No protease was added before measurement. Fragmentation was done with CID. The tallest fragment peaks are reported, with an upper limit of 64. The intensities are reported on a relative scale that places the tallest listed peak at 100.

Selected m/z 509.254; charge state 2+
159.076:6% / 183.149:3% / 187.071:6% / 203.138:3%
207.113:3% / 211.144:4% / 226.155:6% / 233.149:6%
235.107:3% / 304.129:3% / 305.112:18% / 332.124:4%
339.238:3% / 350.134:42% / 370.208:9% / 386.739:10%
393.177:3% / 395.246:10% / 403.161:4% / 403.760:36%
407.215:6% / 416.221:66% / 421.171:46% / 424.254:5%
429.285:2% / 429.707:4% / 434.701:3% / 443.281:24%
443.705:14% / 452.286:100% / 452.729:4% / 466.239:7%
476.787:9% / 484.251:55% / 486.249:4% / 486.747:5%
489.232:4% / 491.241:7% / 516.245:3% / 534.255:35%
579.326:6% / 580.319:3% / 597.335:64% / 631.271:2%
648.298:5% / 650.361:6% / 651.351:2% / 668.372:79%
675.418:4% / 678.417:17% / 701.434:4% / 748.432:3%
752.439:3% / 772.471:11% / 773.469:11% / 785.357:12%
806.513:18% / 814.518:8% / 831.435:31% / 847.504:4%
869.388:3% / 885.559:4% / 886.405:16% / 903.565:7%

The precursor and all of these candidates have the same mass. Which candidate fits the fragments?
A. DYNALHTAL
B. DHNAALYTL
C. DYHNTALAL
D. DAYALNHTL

Answer: D, DAYALNHTL. Per candidate, the matched b and y ions number 4 for A, 5 for B, 4 for C and 15 for D.

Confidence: very high, 99%
Matched peaks: y2 (233.149); y3 (370.208); y4 (484.251); y5 (597.335); y6 (668.372); y7 (831.435); y7 2+ (416.221); b2 (187.071); b3 (350.134); b4 (421.171); b5 (534.255); b6 (648.298); b7 (785.357); b8 (886.405); b8 2+ (443.705); y4-H2O (466.239); y5-H2O (579.326); y6-H2O (650.361); y6-NH3 (651.351); y7-H2O 2+ (407.215); b3-H2O (332.124); b4-H2O (403.161); b5-H2O (516.245); b6-NH3 (631.271); b8-H2O 2+ (434.701); a2 (159.076); a4 (393.177); internal-AY-CO (207.113); internal-AY (235.107)
Likely also present: IPKSKFLAL, charge 2, m/z 508.83; its peaks: y2 (203.138); b2 (211.144); b3 (339.238); y6 (678.417); b6 (701.434); y7 (806.513); b7 (814.518); b8 (885.559); y8 (903.565)